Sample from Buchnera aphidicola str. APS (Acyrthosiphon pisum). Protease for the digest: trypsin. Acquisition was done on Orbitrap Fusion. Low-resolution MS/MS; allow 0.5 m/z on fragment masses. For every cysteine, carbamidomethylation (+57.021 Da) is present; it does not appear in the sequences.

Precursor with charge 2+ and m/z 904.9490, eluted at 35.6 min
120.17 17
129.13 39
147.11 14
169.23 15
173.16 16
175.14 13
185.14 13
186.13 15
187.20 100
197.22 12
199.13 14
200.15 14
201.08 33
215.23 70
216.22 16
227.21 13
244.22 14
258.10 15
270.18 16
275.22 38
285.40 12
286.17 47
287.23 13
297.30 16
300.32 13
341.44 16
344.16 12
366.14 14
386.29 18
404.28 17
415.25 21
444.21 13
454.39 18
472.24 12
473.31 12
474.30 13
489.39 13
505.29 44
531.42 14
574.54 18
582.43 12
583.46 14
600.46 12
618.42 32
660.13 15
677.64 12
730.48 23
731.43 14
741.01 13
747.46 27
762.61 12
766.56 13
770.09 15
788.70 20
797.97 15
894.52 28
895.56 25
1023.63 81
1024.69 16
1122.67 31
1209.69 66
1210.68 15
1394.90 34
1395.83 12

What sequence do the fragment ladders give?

For precursor m/z 904.9490 and charge 2+: neutral mass 1807.883 Da.

y-ion series, C-terminus onward, starting at 19.018 (water plus a proton):
y1 147.11: +128.09 = K/Q
y(n) 275.22: +128.11 = a mass that would fit K/Q, or A + G
y(n) 404.28: +129.06 = E
y(n) 505.29: +101.01 = T
y(n) 618.42: +113.13 = L/I
y(n) 747.46: +129.04 = E
y(n) 894.52: +147.06 = F
y(n) 1023.63: +129.11 = E
y(n) 1122.67: +99.04 = V
y(n) 1209.69: +87.02 = S
y(n) 1394.90: +185.21 = a mass that would fit A + N, or G + K/Q
From the final y ion to the full peptide (MH+): 413.99 = residues not identified by this step

With a proton (1.007) as the starting point, the b ladder from the N-terminus reads:
b2 215.23: +214.22 = a mass that would fit D + V, or L/I + T
b3 286.17: +70.94 = A
b4 415.25: +129.08 = E
b5 472.24: +56.99 = G
b6 600.46: +128.22 = K/Q

Reading, N- to C-terminus: {214.22}AEG(K/Q)SVEFELTE{128.11}(K/Q) (unresolved stretches are given as masses). Any L could be I.

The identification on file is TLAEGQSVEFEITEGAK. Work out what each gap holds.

214.22: TL, 214.132 by calculation
128.11: GA, 128.059 by calculation
The peptide's calculated mass is 1807.884 Da.

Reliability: 99%
Peak assignments:
| m/z | ion |
|---|---|
| 120.17 | Imm-F |
| 129.13 | y1-H2O |
| 147.11 | y1 |
| 187.20 | a2 |
| 197.22 | b2-H2O |
| 200.15 | y2-H2O |
| 215.23 | b2 |
| 275.22 | y3 |
| 286.17 | b3 |
| 386.29 | y4-H2O |
| 404.28 | y4 |
| 415.25 | b4 |
| 454.39 | b5-H2O |
| 472.24 | b5 |
| 505.29 | y5 |
| 582.43 | b6-H2O |
| 583.46 | b6-NH3 |
| 600.46 | b6 |
| 618.42 | y6 |
| 730.48 | y7-NH3 |
| 731.43 | y7-NH3 isotope |
| 747.46 | y7 |
| 762.61 | y14++ |
| 797.97 | y15++ |
| 894.52 | y8 |
| 1023.63 | y9 |
| 1024.69 | y9 isotope |
| 1122.67 | y10 |
| 1209.69 | y11 |
| 1210.68 | y11 isotope |
| 1394.90 | y13 |
| 1395.83 | y13 isotope |